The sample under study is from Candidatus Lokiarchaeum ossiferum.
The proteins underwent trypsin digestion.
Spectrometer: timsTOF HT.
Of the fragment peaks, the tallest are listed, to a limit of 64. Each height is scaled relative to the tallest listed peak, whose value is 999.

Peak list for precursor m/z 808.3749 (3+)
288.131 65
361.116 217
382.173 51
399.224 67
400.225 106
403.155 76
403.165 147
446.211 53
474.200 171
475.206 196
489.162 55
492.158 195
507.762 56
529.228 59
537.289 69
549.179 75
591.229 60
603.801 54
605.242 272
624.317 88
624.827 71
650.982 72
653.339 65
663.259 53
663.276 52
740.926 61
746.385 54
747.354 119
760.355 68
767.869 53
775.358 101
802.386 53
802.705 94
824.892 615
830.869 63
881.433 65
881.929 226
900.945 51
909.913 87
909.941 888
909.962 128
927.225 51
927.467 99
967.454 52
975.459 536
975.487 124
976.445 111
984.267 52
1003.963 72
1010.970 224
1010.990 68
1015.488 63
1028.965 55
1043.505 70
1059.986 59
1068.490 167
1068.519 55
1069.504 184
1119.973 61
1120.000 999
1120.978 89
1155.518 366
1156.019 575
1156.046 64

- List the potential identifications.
  IACDAMGINEDIYNYLSHPQR
Conf.: very high

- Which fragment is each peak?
  internal ACDA at 361.116; y3 at 400.225; b4 at 403.165; b5 at 474.200; y8++ at 507.762; y4 at 537.289; b6 at 605.242; y5 at 624.317; a8 at 747.354; y12++ at 767.869; b8 at 775.358; prec-H2O+++ at 802.386; prec-NH3+++ at 802.705; y13++ at 824.892; y14++ at 881.433; y15-H2O++ at 900.945; y15++ at 909.941; y16++ at 975.459; y17++ at 1010.990; y18-NH3++ at 1059.986; y18++ at 1068.490; y19++ at 1120.000; y20++ at 1155.518; y20++ 13C at 1156.019

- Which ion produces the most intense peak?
  That peak, m/z 1120.000, is y19++: the last 19 residues (CDAMGINEDIYNYLSHPQR), charge 2+.

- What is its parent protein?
  Glutamate dehydrogenase (NEF87_004432, A0ABY6HZ48), residues 17 to 37.

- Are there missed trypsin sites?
  It has none.